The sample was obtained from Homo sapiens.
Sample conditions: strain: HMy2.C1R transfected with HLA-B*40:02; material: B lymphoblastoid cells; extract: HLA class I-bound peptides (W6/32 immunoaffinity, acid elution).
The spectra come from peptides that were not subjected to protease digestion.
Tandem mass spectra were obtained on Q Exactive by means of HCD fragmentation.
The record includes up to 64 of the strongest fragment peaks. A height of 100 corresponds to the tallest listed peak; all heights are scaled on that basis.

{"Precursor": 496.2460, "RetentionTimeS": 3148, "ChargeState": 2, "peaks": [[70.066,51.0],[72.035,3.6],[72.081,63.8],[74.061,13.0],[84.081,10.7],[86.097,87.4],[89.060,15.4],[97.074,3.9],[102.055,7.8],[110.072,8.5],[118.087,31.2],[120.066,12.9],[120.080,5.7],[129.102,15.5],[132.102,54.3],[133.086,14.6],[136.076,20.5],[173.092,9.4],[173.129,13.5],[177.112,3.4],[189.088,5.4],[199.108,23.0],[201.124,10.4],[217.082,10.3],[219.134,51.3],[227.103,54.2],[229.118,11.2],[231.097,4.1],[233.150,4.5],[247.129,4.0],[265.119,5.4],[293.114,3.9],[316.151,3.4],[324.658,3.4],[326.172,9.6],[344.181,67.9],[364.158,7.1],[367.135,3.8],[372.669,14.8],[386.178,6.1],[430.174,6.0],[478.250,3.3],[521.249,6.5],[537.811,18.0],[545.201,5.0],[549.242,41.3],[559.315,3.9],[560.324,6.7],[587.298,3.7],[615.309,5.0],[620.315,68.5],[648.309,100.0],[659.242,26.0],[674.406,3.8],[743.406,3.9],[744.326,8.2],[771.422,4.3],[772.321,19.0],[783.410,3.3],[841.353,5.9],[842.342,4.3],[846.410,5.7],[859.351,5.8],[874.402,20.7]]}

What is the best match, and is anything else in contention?
RDNYVPEV [98%]

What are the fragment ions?
70.066 -> imm. P | 72.081 -> imm. V | 102.055 -> imm. E | 118.087 -> y1+ | 136.076 -> imm. Y | 229.118 -> y2-H2O+ | 247.129 -> y2+ | 324.658 -> b5++ | 326.172 -> y3-H2O+ | 344.181 -> y3+ | 386.178 -> b3+ | 521.249 -> a4+ | 549.242 -> b4+ | 620.315 -> a5+ | 648.309 -> b5+ | 846.410 -> a7+ | 874.402 -> b7+